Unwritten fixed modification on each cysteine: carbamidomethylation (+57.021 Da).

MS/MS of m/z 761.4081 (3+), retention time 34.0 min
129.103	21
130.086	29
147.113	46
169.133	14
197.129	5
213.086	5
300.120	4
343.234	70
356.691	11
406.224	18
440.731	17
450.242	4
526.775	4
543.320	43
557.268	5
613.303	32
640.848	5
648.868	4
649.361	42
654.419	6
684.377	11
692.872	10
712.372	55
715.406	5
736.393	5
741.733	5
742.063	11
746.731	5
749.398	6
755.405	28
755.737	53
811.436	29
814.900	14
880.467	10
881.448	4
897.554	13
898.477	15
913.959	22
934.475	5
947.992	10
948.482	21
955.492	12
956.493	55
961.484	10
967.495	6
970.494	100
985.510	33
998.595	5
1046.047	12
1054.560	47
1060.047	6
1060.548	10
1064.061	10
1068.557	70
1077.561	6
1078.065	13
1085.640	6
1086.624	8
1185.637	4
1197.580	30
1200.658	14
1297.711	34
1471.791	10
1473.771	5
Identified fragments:
y1-H2O	129.103
y1-NH3	130.086
y1	147.113
int. PV-CO	169.133
int. PV	197.129
int. PN(+0.98)	213.086
int. SPN(+0.98)	300.120
y3	343.234
b7++	356.691
b8++	406.224
b9-H2O++	440.731
y10++	543.320
b6	613.303
y12-NH3++	640.848
y12++	649.361
y6	654.419
a7	684.377
y13++	692.872
b7	712.372
y14++	736.393
precursor-H2O+++	755.405
precursor-NH3+++	755.737
b8	811.436
b16++	814.900
b9-H2O	880.467
b9-NH3	881.448
y8	897.554
b9	898.477
b18++	913.959
y19-H2O++	955.492
b19-H2O++	961.484
b10-H2O	967.495
b19++	970.494
b10	985.510
y9	998.595
y21-H2O++	1054.560
b21-NH3++	1060.047
b21-NH3++ isotope	1060.548
b21++	1068.557
y10	1085.640
b12	1197.580
y11	1200.658
y12	1297.711
y14	1471.791
Sequences that fit:
#1 RPTSNGVVSSPN(+0.98)STSRPTLPVK, near certain, 99%
Precursor mass error: -0.1 ppm
Share of listed intensity explained: 84%
Source protein: SUZ RNA-binding domain-containing (SZRD1, Q7Z422)
Residues: 65-86
Measured neutral mass: 2281.202 Da

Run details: The origin of the sample is Homo sapiens. The sample was digested using trypsin. Precursors were fragmented using HCD.